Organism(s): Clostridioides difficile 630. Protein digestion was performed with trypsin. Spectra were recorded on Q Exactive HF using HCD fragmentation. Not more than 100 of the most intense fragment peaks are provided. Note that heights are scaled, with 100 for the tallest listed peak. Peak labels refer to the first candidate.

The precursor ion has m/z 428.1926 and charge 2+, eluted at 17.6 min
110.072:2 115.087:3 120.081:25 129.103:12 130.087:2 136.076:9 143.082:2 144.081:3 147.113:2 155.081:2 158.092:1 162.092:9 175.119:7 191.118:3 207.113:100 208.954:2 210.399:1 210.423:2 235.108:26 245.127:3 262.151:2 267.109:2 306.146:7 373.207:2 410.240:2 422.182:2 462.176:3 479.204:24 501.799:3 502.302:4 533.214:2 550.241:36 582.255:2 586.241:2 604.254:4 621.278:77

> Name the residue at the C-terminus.
Arginine, i.e. R.

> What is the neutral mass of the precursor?
854.371 Da, calculated as (m/z − 1.00728) × 2.

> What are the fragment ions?
y1 +R = 175.12, y2 +S = 262.15, y3 +C[+57.0215] = 422.18, y4 +G = 479.20, y5 +A = 550.24, y6 +A = 621.28, b2 +SF = 235.11, b3 +A = 306.15, y1-NH3 = 158.09, y2-NH3 = 245.13, y4-NH3 = 462.18, y5-NH3 = 533.21, y5-NH3++ = 267.11, y6-NH3 = 604.25, a2 = 207.11, int(AA-CO) = 115.09, int(AA) = 143.08, Imm-F = 120.08

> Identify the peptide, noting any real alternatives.
1. SFAAGC[+57.0215]SR: 99%